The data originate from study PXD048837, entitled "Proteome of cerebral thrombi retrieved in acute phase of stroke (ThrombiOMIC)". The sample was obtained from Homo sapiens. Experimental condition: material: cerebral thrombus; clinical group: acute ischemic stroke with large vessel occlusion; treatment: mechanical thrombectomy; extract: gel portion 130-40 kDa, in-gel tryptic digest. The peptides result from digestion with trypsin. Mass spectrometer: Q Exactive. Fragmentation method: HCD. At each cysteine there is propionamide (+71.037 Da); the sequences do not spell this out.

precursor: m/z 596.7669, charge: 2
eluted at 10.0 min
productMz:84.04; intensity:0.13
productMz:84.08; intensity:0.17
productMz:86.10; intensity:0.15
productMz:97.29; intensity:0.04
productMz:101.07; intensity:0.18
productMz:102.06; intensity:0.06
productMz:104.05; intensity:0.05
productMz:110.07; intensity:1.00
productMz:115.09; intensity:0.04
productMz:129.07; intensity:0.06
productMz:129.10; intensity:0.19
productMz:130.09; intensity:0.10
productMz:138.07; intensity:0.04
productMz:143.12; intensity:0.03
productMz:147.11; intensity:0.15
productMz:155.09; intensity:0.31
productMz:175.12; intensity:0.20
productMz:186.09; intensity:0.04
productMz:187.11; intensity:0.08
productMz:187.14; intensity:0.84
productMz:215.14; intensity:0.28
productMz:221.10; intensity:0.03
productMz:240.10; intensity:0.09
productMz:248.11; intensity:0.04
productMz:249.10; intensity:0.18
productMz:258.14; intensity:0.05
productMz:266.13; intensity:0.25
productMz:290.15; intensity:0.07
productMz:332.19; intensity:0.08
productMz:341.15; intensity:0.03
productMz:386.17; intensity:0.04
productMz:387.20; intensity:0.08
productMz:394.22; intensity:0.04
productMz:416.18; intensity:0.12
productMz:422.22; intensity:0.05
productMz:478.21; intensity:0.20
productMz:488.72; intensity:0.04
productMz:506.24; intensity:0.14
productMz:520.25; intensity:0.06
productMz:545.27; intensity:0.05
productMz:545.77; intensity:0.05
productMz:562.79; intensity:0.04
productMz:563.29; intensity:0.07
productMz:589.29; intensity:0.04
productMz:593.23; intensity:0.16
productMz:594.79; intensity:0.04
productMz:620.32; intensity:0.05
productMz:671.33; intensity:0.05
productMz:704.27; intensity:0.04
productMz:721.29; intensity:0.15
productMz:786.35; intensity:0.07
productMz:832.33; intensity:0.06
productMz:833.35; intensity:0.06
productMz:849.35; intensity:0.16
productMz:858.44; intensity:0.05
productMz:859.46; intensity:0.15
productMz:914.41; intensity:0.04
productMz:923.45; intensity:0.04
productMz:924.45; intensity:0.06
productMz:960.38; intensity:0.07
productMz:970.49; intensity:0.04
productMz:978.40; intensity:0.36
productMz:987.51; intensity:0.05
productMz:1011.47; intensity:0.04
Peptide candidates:
1. TLEQQDGMDR [very high]
Modifications: none
Elemental formula: C46H77N15O20S
Calculated monoisotopic mass: 1191.5190 Da
Explained intensity: 41%
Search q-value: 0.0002
Species: Homo sapiens
Precursor neutral mass: 1191.519 Da
Order taken from the database: T1-L2, G7-M8
Interpreted peaks:
  84.04 imm. E-18
  86.10 imm. L/I
  101.07 imm. Q
  102.06 imm. E
  104.05 imm. M
  175.12 y1
  187.14 a2
  215.14 b2
  290.15 y2
  386.17 EQQ internal
  478.21 y4
  593.23 y5
  721.29 y6
  832.33 y7-17
  849.35 y7
  960.38 y8-18
  978.40 y8